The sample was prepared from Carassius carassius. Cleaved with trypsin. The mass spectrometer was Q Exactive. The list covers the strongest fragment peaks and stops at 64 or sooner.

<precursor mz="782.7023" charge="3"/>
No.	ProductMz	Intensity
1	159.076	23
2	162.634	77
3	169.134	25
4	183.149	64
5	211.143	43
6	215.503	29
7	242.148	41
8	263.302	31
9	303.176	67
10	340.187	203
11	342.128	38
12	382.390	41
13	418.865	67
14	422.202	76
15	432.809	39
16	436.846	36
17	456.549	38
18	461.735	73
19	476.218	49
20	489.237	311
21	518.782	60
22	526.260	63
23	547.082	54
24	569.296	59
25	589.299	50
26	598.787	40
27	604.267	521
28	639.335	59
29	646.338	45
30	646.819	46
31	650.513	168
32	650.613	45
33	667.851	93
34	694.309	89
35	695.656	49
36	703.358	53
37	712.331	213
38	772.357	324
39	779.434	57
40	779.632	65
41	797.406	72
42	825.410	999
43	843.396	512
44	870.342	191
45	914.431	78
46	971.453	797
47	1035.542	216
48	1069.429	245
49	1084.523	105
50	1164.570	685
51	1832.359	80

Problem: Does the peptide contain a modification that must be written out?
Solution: Yes: phosphorylation on S16.

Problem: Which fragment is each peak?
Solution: 825.410 b8+, 971.453 y10-H3PO4+, 1164.570 b11+, 604.267 y5+, 843.396 y8-H3PO4+, 772.357 y7-H3PO4+, 489.237 y4+, 1069.429 y10+, 1035.542 b10+, 712.331 b7+, 340.187 PLE internal, 870.342 y7+, 1084.523 y11-H3PO4+, 667.851 b13++, 694.309 b7-H2O+, 914.431 y9-H3PO4+, 422.202 y8-H3PO4++, 461.735 b9++, 303.176 y2+, 183.149 LP-CO internal, 639.335 b12++, 703.358 b14++, 211.143 LP internal, 242.148 LGA internal, 159.076 SA internal

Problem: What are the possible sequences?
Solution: SSAEHSLLPLELGAAS(ph)VDGEQR
Probability: 0.99

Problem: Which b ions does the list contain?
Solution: b7, b8, b9, b10, b11, b12, b13 and b14.

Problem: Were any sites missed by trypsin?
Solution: None were missed.

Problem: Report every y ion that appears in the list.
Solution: y2, y4, y5, y7 and y10.